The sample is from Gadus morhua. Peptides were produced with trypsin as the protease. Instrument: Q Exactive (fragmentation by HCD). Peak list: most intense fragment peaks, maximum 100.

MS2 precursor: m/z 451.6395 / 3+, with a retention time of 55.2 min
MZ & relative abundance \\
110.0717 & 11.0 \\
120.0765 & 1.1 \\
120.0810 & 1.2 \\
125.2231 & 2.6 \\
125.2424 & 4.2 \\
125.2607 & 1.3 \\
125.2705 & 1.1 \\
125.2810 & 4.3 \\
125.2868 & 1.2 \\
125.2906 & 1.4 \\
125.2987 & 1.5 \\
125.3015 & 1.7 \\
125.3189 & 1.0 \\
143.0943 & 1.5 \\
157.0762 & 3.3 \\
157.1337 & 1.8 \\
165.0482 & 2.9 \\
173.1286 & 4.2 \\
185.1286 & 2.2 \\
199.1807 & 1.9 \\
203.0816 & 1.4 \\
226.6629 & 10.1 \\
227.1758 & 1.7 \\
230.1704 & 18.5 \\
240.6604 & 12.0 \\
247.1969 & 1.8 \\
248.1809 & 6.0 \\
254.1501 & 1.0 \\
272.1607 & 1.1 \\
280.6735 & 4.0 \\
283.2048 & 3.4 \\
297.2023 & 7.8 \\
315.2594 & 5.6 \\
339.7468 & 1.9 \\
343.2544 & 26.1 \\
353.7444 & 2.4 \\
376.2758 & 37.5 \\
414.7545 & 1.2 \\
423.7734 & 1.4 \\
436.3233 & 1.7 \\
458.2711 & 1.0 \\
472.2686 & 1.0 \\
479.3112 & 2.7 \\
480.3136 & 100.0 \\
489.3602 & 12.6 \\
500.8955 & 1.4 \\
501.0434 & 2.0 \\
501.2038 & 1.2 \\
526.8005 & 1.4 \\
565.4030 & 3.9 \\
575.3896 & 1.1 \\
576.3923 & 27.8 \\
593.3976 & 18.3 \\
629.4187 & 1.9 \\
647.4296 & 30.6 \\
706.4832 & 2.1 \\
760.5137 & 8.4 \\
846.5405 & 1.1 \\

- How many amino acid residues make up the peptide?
  A total of 8 residues.

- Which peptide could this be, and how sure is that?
  - [TMT6plex]-LHILASIK[TMT6plex] | 99%

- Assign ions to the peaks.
  376.2758 → y1
489.3602 → y2
576.3923 → y3
647.4296 → y4
760.5137 → y5
343.2544 → b1
480.3136 → b2
240.6604 → b2++
593.3976 → b3
297.2023 → b3++
706.4832 → b4
353.7444 → b4++
629.4187 → y4-H2O
575.3896 → b3-H2O
846.5405 → b6-H2O
423.7734 → b6-H2O++
315.2594 → a1
565.4030 → a3
157.1337 → internal-LA-CO
185.1286 → internal-LA
199.1807 → internal-IL-CO
227.1758 → internal-IL
254.1501 → internal-LAS-H2O
272.1607 → internal-LAS
110.0717 → imm. H
230.1704 → whole tag

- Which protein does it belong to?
  Nucleophosmin 1a (npm1a, A0A8C5C793), residues 242 to 249.

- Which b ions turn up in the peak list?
  b1, b2, b3 and b4.